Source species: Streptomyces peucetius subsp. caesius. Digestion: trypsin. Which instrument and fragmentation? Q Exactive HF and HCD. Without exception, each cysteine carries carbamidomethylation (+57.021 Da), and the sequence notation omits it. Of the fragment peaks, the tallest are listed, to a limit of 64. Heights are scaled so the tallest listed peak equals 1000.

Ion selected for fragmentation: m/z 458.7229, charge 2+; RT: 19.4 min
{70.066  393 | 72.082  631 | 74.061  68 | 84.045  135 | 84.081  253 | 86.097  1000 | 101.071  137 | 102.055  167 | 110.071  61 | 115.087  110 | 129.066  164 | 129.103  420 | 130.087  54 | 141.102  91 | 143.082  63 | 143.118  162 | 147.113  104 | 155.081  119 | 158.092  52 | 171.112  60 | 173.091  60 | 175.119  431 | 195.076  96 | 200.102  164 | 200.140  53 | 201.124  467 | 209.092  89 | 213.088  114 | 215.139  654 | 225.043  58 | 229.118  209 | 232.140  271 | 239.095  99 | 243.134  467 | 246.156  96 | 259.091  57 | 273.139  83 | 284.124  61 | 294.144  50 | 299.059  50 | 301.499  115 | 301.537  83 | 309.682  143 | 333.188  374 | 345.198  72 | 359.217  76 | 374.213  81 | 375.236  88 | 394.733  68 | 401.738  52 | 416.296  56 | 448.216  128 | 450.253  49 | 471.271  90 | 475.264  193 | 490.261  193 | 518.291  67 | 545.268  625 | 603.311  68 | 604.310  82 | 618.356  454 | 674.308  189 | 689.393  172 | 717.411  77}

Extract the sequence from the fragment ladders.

The 2+ precursor ion, m/z 458.7229, has neutral mass 915.431 Da.

The y series goes from the C-terminus, and its starting value is water plus a proton (19.018):
y1 175.119: +156.101 = R
y2 232.140: +57.021 = G
y3 333.188: +101.048 = T
y4 448.216: +115.028 = D
y5 545.268: +97.052 = P
y6 674.308: +129.040 = E
Difference between MH+ and the last y ion: 242.13 = a gap that could be E + L/I, or K + N

The steps fix [242.13 Da]EPDTGR, where a mass stands for residues that they leave open.

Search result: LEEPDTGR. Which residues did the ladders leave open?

242.13: LE, 242.127 by calculation
Total: 915.430 Da calculated, 915.431 Da from the precursor.

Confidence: secure
Annotated peaks:
| m/z | ion |
|---|---|
| 70.066 | imm(P) |
| 74.061 | imm(T) |
| 84.045 | imm(E-H2O) |
| 86.097 | imm(L/I) |
| 102.055 | imm(E) |
| 158.092 | y_1-NH3 |
| 175.119 | y_1 |
| 213.088 | int. PD |
| 215.139 | a_2 |
| 232.140 | y_2 |
| 243.134 | b_2 |
| 259.091 | int. EE |
| 273.139 | y_5^2+ |
| 333.188 | y_3 |
| 448.216 | y_4 |
| 545.268 | y_5 |
| 674.308 | y_6 |